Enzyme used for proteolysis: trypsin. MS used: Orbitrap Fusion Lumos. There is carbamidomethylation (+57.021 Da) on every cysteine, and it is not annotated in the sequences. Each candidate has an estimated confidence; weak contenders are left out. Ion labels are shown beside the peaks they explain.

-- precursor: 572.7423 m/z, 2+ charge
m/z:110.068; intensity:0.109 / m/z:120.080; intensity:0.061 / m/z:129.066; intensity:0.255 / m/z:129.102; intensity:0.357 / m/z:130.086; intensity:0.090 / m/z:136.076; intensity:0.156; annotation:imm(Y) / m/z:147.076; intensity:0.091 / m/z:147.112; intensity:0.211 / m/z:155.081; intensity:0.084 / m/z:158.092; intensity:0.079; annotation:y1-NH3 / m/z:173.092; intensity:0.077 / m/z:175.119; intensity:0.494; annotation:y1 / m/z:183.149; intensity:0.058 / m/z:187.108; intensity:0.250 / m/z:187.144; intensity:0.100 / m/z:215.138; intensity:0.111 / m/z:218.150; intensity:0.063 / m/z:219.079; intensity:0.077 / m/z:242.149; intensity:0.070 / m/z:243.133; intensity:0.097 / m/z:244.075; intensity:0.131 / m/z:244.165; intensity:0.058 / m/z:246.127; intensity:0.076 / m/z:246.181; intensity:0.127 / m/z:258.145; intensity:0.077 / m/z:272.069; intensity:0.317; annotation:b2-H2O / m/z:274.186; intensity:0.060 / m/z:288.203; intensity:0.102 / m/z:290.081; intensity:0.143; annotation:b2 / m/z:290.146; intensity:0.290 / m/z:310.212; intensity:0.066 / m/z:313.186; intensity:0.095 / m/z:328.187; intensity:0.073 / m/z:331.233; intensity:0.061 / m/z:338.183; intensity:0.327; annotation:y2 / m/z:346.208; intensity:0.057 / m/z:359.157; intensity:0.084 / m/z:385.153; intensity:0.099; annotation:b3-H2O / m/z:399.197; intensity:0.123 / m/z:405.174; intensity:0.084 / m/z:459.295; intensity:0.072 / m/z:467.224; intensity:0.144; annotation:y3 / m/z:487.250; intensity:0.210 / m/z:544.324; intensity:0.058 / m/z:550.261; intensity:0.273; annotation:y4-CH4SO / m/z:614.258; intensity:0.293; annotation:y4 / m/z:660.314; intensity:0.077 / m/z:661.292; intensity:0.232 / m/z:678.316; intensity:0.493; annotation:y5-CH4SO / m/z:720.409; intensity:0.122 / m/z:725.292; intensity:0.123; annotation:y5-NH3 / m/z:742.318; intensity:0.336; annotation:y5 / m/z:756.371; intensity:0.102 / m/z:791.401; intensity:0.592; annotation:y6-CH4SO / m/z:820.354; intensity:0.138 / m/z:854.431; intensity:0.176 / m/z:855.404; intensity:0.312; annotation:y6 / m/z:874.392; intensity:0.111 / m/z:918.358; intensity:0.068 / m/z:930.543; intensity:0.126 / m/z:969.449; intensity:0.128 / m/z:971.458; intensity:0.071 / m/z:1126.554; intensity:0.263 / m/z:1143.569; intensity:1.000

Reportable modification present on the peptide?
Yes. What should be reported: oxidation on M5.

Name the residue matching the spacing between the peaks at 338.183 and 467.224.
The step is 129.041; glutamate (E) has residue mass 129.043 and matches it.

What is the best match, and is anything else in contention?
ECLQM[+15.9949]EYR
ID confidence: secure